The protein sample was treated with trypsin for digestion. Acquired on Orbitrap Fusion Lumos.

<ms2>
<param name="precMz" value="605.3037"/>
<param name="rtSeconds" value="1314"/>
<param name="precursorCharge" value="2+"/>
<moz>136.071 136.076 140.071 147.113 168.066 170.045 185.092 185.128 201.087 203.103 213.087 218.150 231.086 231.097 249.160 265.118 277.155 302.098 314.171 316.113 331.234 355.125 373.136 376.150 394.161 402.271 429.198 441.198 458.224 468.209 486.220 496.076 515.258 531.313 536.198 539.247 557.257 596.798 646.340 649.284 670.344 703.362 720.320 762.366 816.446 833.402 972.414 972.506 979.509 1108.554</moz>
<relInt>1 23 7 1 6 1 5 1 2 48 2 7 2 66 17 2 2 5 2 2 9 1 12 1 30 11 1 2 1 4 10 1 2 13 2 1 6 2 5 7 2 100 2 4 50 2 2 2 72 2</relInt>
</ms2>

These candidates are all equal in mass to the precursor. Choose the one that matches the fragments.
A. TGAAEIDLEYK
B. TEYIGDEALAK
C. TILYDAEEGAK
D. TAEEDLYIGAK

(B)

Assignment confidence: 99%
Identified fragments:
Imm-Y	136.076
y1	147.113
internal AL	185.128
internal EA	201.087
a2	203.103
b2-H2O	213.087
y2	218.150
b2	231.097
internal YI-CO	249.160
internal YI	277.155
internal GDE	302.098
internal EAL	314.171
internal DEA	316.113
y3	331.234
internal GDEA	373.136
b3-H2O	376.150
b3	394.161
y4	402.271
internal DEAL	429.198
y5	531.313
y6	646.340
y7	703.362
y8	816.446
y9	979.509
y10	1108.554